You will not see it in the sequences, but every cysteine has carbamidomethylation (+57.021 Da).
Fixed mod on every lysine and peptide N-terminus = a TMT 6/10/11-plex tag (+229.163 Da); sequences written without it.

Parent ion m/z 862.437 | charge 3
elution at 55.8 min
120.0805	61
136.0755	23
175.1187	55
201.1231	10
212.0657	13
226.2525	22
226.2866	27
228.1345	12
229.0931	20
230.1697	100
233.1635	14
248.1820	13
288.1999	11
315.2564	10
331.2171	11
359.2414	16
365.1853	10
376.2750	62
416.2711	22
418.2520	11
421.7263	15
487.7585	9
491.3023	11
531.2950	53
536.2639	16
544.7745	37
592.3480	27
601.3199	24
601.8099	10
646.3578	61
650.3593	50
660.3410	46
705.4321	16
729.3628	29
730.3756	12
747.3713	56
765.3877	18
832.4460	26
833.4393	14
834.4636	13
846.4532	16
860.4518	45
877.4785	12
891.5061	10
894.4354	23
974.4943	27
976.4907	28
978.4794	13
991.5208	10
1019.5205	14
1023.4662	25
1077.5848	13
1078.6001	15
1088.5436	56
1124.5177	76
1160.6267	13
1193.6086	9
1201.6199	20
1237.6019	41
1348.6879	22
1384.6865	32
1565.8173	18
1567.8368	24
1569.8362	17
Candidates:
#1 SVN[Deamidated]ESLNNLFITEEDYQALR | 0.99
Modified residues: deamidation on N3
Monoisotopic mass: 2584.2860 Da
Explained intensity: 58%
Bond coverage: 17 of 19
Observed mass: 2584.289 Da
Peak annotations:
mz,ion
230.1697,tag ion
1124.5177,y9
120.0805,Imm-F
747.3713,b5
1088.5436,b8
175.1187,y1
531.2950,b3
650.3593,y5
660.3410,b4
860.4518,b6
1237.6019,y10
1384.6865,y11
729.3628,b5-H2O
974.4943,b7
1023.4662,y8
894.4354,y7
136.0755,Imm-Y
1348.6879,b10
416.2711,b2
229.0931,internal NN
1201.6199,b9
765.3877,y6
359.2414,y3
228.1345,internal LN
288.1999,y2
201.1231,internal SL

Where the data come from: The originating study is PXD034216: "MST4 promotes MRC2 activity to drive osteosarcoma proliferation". Organism(s): Homo sapiens. Recorded for this sample: strain: SaOS-2; material: osteosarcoma cells; tmt mix: MST4 overexpression and empty vector control, three replicates each. Proteolysis: trypsin. Spectra from Orbitrap Fusion, fragmentation method HCD.